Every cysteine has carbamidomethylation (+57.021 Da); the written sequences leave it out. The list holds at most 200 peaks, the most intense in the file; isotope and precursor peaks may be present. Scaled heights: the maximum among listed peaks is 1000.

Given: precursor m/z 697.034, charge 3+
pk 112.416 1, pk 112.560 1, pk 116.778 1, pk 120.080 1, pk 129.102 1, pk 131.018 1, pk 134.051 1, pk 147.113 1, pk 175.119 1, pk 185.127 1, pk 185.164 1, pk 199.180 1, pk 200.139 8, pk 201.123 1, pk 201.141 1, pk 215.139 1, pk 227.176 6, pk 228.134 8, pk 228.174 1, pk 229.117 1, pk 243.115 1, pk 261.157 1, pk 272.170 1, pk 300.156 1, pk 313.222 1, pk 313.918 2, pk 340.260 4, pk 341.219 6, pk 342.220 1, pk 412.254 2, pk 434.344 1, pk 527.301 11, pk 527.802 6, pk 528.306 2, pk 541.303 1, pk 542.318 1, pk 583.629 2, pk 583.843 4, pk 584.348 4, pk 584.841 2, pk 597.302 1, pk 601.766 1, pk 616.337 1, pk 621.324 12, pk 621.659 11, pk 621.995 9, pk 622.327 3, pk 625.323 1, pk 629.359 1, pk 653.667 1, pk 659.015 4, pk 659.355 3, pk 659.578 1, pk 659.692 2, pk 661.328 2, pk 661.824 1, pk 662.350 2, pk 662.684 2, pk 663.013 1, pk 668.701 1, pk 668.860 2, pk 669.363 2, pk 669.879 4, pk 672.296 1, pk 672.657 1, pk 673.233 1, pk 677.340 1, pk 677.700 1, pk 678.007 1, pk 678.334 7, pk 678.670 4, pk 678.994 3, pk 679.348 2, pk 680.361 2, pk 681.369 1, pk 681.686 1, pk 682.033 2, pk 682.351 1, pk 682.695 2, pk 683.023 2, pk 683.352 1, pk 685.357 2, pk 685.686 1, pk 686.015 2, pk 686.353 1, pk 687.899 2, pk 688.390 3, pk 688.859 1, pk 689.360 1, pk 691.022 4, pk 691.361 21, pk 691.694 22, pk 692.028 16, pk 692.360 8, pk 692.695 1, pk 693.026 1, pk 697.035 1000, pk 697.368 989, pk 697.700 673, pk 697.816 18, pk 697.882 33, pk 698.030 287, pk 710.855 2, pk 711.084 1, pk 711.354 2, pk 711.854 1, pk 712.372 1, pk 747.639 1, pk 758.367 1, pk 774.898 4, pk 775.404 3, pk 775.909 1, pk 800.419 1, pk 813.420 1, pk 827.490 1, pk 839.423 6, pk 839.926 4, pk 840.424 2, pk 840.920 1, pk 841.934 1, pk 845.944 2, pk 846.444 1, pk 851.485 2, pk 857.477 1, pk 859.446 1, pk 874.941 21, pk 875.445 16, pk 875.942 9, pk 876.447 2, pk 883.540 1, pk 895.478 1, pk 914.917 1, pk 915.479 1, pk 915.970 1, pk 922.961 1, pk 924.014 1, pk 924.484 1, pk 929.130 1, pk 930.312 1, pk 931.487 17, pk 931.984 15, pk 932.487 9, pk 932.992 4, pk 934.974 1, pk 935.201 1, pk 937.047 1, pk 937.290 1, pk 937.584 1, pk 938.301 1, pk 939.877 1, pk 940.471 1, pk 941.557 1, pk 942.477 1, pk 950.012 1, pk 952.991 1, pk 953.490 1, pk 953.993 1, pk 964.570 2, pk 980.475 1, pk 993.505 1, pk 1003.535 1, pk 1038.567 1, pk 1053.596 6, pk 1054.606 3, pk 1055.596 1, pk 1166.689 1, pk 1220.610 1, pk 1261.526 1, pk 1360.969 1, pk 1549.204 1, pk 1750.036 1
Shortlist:
1. NLLAEKVEQLMEWSSRR, probability 0.99
Chemical formula: C90H149N27O28S
What each peak is: 175.119 y1 | 185.127 internal LA | 199.180 internal LL-CO | 200.139 a2 | 201.123 internal VE-CO | 201.141 a2 M+1 | 227.176 internal LL | 228.134 b2 | 229.117 internal VE | 313.222 a3 | 341.219 b3 | 342.220 b3 M+1 | 412.254 b4 | 541.303 b5 | 583.629 y14³⁺ | 621.324 y15³⁺ | 621.659 y15³⁺ M+1 | 621.995 y15³⁺ M+2 | 622.327 y15³⁺ M+3 | 659.015 y16³⁺ | 659.355 y16³⁺ M+1 | 659.692 y16³⁺ M+2 | 661.328 y10²⁺ | 661.824 y10²⁺ M+1 | 691.022 parent-H2O³⁺ | 691.361 y5 | 692.360 y5 M+1 | 697.035 parent³⁺ | 697.368 parent³⁺ M+1 | 697.700 parent³⁺ M+2 | 698.030 parent³⁺ M+3 | 710.855 y11²⁺ | 711.354 y11²⁺ M+1 | 711.854 y11²⁺ M+2 | 774.898 y12²⁺ | 775.404 y12²⁺ M+1 | 775.909 y12²⁺ M+2 | 839.423 y13²⁺ | 839.926 y13²⁺ M+1 | 840.424 y13²⁺ M+2 | 840.920 y13²⁺ M+3 | 874.941 y14²⁺ | 875.445 y14²⁺ M+1 | 875.942 y14²⁺ M+2 | 876.447 y14²⁺ M+3 | 922.961 y15-NH3²⁺ | 931.487 y15²⁺ | 931.984 y15²⁺ M+1 | 932.487 y15²⁺ M+2 | 932.992 y15²⁺ M+3

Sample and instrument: Sample conditions: run type: standard. The technique used to fragment the peptides was HCD. No biological sample was used; the peptides were synthesised.